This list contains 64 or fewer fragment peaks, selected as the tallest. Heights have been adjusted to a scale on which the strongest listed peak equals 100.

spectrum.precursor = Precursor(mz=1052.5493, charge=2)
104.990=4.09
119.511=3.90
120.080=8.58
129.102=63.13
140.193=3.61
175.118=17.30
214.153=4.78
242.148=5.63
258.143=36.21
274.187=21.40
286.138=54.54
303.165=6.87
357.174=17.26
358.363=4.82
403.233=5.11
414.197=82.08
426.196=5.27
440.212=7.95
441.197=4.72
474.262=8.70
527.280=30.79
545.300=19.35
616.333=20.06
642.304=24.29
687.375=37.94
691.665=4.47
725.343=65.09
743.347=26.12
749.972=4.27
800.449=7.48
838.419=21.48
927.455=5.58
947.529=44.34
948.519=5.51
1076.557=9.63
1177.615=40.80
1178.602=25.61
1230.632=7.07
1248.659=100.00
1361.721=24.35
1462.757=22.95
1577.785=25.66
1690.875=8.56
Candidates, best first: {"[+57.0215]-VEQLDTIATEFIAAAAEVR": 0.65, "VE[+57.0215]QLDTIATEFIAAAAEVR": 0.10}
The doubt is over which residue is modified.
Marked peaks (first sequence):
104.990=4.09 "n/a"
119.511=3.90 "n/a"
120.080=8.58 "immonium F"
129.102=63.13 "a1"
140.193=3.61 "n/a"
175.118=17.30 "y1"
214.153=4.78 "int. QL-CO"
242.148=5.63 "int. QL"
258.143=36.21 "a2"
274.187=21.40 "y2"
286.138=54.54 "b2"
303.165=6.87 "n/a"
357.174=17.26 "int. QLD"
358.363=4.82 "n/a"
403.233=5.11 "y3"
414.197=82.08 "b3"
426.196=5.27 "n/a"
440.212=7.95 "n/a"
441.197=4.72 "n/a"
474.262=8.70 "y4"
527.280=30.79 "b4"
545.300=19.35 "y5"
616.333=20.06 "y6"
642.304=24.29 "b5"
687.375=37.94 "y7"
691.665=4.47 "n/a"
725.343=65.09 "b6-H2O"
743.347=26.12 "b6"
749.972=4.27 "n/a"
800.449=7.48 "y8"
838.419=21.48 "b7-H2O"
927.455=5.58 "b8"
947.529=44.34 "y9"
948.519=5.51 "n/a"
1076.557=9.63 "y10"
1177.615=40.80 "y11"
1178.602=25.61 "n/a"
1230.632=7.07 "y12-H2O"
1248.659=100.00 "y12"
1361.721=24.35 "y13"
1462.757=22.95 "y14"
1577.785=25.66 "y15"
1690.875=8.56 "y16"

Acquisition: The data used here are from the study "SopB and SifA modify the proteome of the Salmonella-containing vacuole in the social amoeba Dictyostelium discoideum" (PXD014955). Organisms in this study: Dictyostelium discoideum and Salmonella enterica subsp. enterica serovar Typhimurium str. 14028S. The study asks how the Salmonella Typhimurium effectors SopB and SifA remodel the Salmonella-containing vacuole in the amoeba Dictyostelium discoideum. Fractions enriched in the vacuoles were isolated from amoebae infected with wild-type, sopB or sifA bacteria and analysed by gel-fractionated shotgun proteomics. Vacuole-enriched fractions run on NuPAGE 4-12% gel, each lane cut into 10 slices, reduced, alkylated, in-gel trypsin digestion, C18 desalting; nano-LC (EASY-nLC 1000, 15 cm C18, 30 min gradient) on Q Exactive Plus, DDA top-10 HCD. Experimental condition: fraction: gel slice 7. enzyme=trypsin. For these spectra the fragmentation method was HCD.